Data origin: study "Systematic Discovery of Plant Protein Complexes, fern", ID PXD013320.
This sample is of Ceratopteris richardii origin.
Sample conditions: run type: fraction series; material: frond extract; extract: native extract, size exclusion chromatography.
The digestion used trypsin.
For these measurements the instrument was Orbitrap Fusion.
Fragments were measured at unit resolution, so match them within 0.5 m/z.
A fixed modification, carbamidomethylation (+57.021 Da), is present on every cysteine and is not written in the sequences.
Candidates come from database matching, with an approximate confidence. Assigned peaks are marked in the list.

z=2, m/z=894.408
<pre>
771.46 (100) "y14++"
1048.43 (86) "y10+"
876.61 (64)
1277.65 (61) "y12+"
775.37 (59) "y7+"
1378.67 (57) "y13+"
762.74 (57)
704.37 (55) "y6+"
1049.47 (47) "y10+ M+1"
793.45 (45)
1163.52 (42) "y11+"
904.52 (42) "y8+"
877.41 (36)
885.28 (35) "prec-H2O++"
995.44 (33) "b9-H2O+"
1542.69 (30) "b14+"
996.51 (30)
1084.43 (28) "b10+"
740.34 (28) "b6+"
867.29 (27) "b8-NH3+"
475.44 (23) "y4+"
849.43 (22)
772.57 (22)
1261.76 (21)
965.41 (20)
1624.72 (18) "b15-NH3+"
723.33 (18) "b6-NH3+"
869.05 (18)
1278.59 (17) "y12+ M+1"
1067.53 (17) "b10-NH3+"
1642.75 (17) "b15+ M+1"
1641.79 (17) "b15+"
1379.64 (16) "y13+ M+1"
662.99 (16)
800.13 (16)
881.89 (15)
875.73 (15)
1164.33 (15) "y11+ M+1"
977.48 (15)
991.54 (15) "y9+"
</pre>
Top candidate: VFYTNDGSEANDTQVK, 99%
Modifications: none | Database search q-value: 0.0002 | Protein: Uncharacterized protein (KP509_33G063600, A0A8T2QQI0) | Organism: Ceratopteris richardii | Order not fixed by the main ion series: V1-F2, N11-D12, T13-Q14